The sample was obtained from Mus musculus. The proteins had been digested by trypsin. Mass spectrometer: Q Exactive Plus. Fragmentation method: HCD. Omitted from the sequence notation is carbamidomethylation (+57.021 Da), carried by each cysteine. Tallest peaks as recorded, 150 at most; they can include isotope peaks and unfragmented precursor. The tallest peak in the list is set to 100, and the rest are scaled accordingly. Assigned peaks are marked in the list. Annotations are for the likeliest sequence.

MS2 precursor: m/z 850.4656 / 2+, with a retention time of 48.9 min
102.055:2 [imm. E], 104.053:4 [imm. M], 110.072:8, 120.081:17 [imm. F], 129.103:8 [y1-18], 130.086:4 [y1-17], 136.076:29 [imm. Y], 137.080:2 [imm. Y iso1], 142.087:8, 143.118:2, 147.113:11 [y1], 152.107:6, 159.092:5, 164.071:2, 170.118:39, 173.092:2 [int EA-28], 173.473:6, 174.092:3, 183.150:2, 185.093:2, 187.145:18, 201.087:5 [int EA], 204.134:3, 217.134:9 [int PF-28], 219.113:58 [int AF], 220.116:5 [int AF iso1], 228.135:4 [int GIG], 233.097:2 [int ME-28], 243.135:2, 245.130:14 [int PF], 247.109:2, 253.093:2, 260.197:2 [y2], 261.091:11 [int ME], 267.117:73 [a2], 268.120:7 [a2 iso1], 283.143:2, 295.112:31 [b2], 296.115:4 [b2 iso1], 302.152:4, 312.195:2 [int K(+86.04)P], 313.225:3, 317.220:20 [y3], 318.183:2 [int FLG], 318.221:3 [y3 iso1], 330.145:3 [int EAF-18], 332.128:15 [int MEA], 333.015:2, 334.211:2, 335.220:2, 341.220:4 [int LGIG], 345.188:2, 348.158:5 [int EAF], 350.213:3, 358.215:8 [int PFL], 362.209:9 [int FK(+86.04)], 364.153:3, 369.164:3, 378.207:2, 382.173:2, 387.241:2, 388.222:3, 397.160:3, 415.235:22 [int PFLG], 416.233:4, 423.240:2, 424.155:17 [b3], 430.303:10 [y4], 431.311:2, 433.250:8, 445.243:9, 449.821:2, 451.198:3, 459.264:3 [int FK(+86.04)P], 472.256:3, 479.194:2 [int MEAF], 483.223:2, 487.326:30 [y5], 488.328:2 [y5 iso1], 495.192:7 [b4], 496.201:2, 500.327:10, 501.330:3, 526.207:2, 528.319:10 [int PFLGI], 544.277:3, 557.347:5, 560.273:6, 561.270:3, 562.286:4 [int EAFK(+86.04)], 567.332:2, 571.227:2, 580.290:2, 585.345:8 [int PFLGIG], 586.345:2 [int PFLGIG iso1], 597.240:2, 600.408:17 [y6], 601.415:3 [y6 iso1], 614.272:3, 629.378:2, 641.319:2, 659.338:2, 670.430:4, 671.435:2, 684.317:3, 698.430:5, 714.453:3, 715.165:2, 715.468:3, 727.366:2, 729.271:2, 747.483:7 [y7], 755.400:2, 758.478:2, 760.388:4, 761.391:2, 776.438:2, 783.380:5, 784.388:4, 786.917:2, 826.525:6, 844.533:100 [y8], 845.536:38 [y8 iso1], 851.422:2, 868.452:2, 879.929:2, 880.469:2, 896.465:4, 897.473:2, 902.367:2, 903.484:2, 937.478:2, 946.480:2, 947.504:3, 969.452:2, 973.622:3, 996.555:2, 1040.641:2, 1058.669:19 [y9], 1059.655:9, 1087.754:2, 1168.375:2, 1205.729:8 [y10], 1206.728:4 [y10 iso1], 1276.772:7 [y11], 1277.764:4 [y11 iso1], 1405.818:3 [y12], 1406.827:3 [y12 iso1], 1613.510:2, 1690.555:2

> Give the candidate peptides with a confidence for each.
YMEAFK(+86.04)PFLGIGLK
Conf.: probable

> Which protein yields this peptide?
Importin subunit beta-1 (Kpnb1, P70168), residues 646 to 659.

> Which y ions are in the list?
y1, y2, y3, y4, y5, y6, y7, y8, y9, y10, y11 and y12.